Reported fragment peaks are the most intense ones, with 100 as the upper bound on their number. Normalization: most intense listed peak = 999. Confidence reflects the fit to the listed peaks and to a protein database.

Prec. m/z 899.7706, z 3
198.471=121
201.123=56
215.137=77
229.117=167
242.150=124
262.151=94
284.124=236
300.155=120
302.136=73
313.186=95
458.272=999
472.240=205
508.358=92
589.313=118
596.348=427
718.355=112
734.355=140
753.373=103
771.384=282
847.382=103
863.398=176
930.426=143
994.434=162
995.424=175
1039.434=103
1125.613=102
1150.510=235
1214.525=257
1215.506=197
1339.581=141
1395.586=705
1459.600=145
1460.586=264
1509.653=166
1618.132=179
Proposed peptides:
* ATEVALDAIQILGGMGYM(ox)EEMPVSR: 70%
* ATEVALDAIQILGGMGYMEEM(ox)PVSR: 30%
The peaks do not settle the modification site.
Source protein: Isovaleryl-CoA dehydrogenase (SMACR_05027, A0A8S9A244); Position in protein: 413-437; Taxon: Sordaria macrospora
Labelled peaks, taking the likeliest candidate:
- 458.27: y4
- 771.38: b8
- 1214.53: y10
- 284.12: b3-18
- 472.24: b5
- 229.12: internal EV
- 994.43: y8
- 1459.60: y13
- 242.15: internal IQ
- 300.16: internal EVA
- 589.31: y5
- 718.36: y6
- 753.37: b8-18
- 1125.61: b11
- 313.19: internal AIQ
- 262.15: y2
- 302.14: b3
- 201.12: internal EV-28

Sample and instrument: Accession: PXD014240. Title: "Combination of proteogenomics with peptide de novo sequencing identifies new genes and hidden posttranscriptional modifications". The sample is from Sordaria macrospora. Sample conditions: strain: R19027 (wild type); genotype: wild type; genome: PRJNA391581; material: mycelium; time: 7 days; medium: BMM liquid medium; method: trypsin digestion, pH 8. The digest was prepared with trypsin.